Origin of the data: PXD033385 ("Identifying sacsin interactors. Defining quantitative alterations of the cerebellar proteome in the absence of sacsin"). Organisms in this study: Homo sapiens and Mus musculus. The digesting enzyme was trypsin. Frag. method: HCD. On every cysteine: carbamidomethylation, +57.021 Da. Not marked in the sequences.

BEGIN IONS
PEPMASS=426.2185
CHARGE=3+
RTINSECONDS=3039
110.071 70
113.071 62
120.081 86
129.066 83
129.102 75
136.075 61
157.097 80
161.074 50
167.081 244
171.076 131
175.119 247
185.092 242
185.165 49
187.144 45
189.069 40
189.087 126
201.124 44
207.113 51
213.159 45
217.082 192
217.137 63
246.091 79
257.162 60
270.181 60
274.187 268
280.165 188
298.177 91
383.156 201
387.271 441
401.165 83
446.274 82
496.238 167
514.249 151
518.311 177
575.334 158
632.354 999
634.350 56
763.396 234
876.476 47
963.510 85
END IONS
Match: TDPSIMGGMIVR (0.99)
PTMs: none | Molecular formula: C53H93N15O17S2 | Calculated mass: 1275.6315 Da | Precursor error: +1.7 ppm | Explained intensity: 84% | Protein: ATP synthase peripheral stalk subunit OSCP, mitochondrial (Atp5po, Q9DB20) | Residues: 177-188 | Species: Mus musculus | Measured neutral mass: 1275.634 Da | Order not fixed by the main ion series: T1-D2
Fragment ions: 175.12 y1 +R, 274.19 y2 +V, 387.27 y3 +I, 518.31 y4 +M, 575.33 y5 +G, 632.35 y6 +G, 763.40 y7 +M, 876.48 y8 +I, 963.51 y9 +S, 217.08 b2 +TD, 401.17 b4 +PS, 514.25 b5 +I, 257.16 y2-NH3, 383.16 b4-H2O, 496.24 b5-H2O, 189.09 a2, 157.10 internal PS-CO, 161.07 internal MG-CO, 167.08 internal PS-H2O, 185.09 internal PS, 185.17 internal IV-CO, 189.07 internal MG, 201.12 internal SI, 213.16 internal IV, 246.09 internal MGG, 280.17 internal PSI-H2O, 298.18 internal PSI